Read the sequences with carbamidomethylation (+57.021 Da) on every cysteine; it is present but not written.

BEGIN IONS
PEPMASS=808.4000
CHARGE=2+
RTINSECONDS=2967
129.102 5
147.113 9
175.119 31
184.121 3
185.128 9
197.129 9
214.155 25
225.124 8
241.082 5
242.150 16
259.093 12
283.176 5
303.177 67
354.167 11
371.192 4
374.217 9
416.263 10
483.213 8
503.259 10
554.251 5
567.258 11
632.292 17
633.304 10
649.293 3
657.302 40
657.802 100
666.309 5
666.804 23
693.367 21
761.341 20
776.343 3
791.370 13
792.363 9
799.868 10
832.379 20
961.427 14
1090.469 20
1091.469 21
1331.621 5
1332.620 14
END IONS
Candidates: {"KRQLEEAEEEAQR": 0.90}
Calculated monoisotopic mass: 1614.7962 Da
Mass error: -6.6 ppm
Protein match: Myosin-9 (MYH9, P35579)
Location: 1876-1888
Taxon: Homo sapiens
Observed mass: 1614.785 Da
Order taken from the database: K1-R2, Q3-L4
Labelled peaks: y1 175.119, QL-CO internal 214.155, EE-H2O internal 241.082, QL internal 242.150, EE internal 259.093, y2 303.177, QLE internal 371.192, y3 374.217, y4 503.259, y5 632.292, y11-H2O^2 657.302, y11-NH3^2 657.802, y11^2 666.309, y6 761.341, y7 832.379, y8 961.427, y9 1090.469, y9+i 1091.469, y11 1331.621

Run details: The sample comes from Homo sapiens. Sample conditions: material: glioblastoma cell line cells. The spectra were recorded with HCD fragmentation.